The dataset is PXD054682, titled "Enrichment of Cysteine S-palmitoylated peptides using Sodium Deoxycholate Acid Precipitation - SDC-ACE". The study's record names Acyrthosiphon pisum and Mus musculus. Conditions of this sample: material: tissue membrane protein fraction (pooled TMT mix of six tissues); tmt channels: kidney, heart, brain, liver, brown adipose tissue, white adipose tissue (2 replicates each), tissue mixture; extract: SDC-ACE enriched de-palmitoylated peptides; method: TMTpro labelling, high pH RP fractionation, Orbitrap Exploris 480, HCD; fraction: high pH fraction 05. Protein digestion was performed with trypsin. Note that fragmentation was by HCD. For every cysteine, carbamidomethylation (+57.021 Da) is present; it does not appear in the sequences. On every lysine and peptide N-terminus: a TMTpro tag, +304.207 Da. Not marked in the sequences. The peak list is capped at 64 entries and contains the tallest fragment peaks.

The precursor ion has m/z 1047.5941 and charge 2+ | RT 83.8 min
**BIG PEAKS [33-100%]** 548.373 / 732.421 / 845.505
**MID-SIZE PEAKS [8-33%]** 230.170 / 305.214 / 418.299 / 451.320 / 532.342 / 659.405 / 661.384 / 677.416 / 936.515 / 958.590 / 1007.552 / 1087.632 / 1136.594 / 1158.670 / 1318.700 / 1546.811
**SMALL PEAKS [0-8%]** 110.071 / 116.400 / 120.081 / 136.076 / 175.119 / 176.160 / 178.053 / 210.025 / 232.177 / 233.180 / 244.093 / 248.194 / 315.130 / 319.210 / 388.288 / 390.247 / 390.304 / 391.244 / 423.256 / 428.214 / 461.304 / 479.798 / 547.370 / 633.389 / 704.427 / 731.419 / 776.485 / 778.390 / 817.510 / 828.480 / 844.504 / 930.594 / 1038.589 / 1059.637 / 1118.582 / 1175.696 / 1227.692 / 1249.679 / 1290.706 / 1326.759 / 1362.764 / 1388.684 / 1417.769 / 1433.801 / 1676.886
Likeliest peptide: LNEALLEACVEPK - 99%
Modifications: only the fixed ones
Monoisotopic mass: 2093.1688 Da
Cleavages seen: 12 of 12
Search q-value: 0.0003
Species: Mus musculus
Neutral mass: 2093.174 Da
Fragment assignments: y2 (548.37), b5 (845.51), b4 (732.42), b7 (1087.63), b6 (958.59), b3 (661.38), b1 (418.30), b8 (1158.67), y3 (677.42), y6 (1007.55), b11 (1546.81), y3-H2O (659.41), y5 (936.52), b9 (1318.70), intact tag (305.21), y1 (451.32), y7 (1136.59), b2 (532.34), y8 (1249.68), a1 (390.30), y4 (776.49), a5 (817.51), b10 (1417.77), a3 (633.39), a4 (704.43), a9 (1290.71), y9 (1362.76), parent-H2O^2 (1038.59), y10 (1433.80), a6 (930.59), y7-H2O (1118.58), a7 (1059.64), internal NEA (315.13), internal NEAL (428.21), b5-NH3 (828.48), y12 (1676.89), internal NE (244.09)